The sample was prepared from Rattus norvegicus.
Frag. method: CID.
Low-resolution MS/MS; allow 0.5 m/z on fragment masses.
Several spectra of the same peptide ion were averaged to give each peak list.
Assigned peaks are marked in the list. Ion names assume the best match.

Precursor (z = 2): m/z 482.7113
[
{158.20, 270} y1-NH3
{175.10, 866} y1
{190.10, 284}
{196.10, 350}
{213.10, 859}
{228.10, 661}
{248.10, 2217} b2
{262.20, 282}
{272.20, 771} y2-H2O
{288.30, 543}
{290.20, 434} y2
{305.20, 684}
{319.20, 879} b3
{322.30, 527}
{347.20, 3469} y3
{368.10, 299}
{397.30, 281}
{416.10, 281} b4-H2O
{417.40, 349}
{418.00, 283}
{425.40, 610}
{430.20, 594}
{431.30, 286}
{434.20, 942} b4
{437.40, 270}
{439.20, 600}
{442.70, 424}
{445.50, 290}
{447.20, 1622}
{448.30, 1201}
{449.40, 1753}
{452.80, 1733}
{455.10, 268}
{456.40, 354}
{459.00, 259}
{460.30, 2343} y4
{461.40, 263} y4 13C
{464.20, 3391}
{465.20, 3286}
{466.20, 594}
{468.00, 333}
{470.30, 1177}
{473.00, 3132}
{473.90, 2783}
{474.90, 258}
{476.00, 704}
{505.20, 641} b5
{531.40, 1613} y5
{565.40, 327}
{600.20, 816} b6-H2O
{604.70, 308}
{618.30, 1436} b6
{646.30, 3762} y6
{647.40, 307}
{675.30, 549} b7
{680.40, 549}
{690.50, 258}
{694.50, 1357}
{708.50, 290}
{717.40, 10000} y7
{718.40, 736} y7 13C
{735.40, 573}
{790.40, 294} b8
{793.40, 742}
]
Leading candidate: SC(cam)ADALGDR - 99%
Modified residues: carbamidomethylation on C2
Chemical formula: C36H61N13O16S
Monoisotopic mass: 963.4080 Da
Intensity explained: 47%
Protein: Complement component C9 (C9, Q62930)
Organism: Rattus norvegicus
Order not fixed by the main ion series: S1-C2